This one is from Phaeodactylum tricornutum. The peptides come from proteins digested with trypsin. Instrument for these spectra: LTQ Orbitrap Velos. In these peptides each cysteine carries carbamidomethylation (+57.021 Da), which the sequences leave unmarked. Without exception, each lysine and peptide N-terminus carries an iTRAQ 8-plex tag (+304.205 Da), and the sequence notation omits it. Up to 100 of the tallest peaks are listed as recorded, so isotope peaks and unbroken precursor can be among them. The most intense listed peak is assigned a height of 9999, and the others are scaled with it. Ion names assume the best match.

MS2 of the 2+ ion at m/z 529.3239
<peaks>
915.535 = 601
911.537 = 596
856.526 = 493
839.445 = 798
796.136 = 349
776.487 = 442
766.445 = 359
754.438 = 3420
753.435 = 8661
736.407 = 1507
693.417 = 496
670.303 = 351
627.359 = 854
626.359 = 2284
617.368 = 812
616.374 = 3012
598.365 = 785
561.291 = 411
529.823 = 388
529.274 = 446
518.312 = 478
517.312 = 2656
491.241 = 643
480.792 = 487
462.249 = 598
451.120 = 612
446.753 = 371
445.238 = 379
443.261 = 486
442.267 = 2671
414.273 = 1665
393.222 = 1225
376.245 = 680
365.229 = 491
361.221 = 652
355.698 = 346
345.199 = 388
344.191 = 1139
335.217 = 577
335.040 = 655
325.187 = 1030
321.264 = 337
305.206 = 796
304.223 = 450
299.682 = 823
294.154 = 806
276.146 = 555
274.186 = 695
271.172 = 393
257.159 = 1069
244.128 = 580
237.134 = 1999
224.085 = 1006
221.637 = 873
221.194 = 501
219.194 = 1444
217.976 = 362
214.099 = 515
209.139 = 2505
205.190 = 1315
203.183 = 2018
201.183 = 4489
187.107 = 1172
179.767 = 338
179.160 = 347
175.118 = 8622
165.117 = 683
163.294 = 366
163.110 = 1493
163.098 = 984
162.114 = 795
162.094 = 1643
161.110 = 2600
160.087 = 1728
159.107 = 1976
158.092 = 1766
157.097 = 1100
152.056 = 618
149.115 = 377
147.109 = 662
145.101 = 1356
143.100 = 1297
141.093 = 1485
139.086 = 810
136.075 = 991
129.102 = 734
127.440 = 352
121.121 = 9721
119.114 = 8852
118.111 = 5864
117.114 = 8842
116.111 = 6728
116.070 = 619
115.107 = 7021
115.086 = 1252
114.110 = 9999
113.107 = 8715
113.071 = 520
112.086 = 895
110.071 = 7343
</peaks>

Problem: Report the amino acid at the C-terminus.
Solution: It is arginine (R).

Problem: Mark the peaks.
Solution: 175.118 = y1, 274.186 = y2, 361.221 = y3, 517.312 = y5, 616.374 = y6, 442.267 = b1, 598.365 = b3, 158.092 = y1-NH3, 257.159 = y2-NH3, 344.191 = y3-NH3, 443.261 = y4-NH3, 221.637 = y4-H2O++, 299.682 = y6-H2O++, 766.445 = b5-H2O, 414.273 = a1, 244.128 = internal GVS, 110.071 = immonium H, 112.086 = immonium R-NH3, 113.107 = tag reporter, 114.110 = tag reporter, 115.107 = tag reporter, 116.111 = tag reporter, 117.114 = tag reporter, 118.111 = tag reporter, 119.114 = tag reporter, 121.121 = tag reporter, 518.312 = y5 iso1

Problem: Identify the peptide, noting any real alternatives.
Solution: HVGVSVR - confident, 98%